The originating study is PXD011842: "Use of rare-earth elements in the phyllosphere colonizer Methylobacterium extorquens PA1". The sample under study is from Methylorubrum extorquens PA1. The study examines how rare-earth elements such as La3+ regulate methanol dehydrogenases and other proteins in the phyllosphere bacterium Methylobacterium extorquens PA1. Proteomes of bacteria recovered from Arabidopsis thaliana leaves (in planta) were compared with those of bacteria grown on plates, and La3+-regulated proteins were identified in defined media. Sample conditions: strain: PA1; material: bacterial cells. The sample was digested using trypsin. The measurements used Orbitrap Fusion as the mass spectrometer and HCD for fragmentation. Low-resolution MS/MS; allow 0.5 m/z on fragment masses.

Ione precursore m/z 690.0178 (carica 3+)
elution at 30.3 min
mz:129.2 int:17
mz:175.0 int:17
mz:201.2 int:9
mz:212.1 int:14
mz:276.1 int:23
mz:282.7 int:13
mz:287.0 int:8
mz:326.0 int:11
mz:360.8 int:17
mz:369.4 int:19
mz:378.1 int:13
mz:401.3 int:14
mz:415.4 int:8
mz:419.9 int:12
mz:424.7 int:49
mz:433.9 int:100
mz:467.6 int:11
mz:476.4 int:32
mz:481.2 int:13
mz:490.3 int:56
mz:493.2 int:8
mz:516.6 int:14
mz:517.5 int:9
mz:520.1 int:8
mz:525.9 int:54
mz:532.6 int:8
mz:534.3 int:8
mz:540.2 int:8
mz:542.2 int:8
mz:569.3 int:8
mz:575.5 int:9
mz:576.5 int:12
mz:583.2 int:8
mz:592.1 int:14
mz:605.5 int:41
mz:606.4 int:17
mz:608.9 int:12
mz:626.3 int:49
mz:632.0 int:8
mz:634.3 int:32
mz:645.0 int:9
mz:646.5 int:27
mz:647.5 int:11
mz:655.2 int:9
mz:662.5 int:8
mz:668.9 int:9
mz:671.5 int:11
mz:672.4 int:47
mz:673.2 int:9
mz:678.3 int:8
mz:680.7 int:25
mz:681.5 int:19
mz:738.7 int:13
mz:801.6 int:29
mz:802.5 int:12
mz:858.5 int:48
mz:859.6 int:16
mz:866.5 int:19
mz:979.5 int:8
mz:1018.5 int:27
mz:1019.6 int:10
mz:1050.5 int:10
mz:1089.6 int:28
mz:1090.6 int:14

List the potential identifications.
RAAGHASSQIAC(+57.02)GPVTLDTR
P(correct): 99%

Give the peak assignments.
a1	129.2
y1	175.0
y2	276.1
b6^2	282.7
y7^2	401.3
b9^2	433.9
b10^2	490.3
b5	493.2
b11^2	525.9
y5	605.5
y5 isotope	606.4
b13^2	634.3
y7	801.6
y7 isotope	802.5
y8	858.5
y8 isotope	859.6
b9	866.5
b10	979.5
y9	1018.5
y9 isotope	1019.6
b11	1050.5
y10	1089.6
y10 isotope	1090.6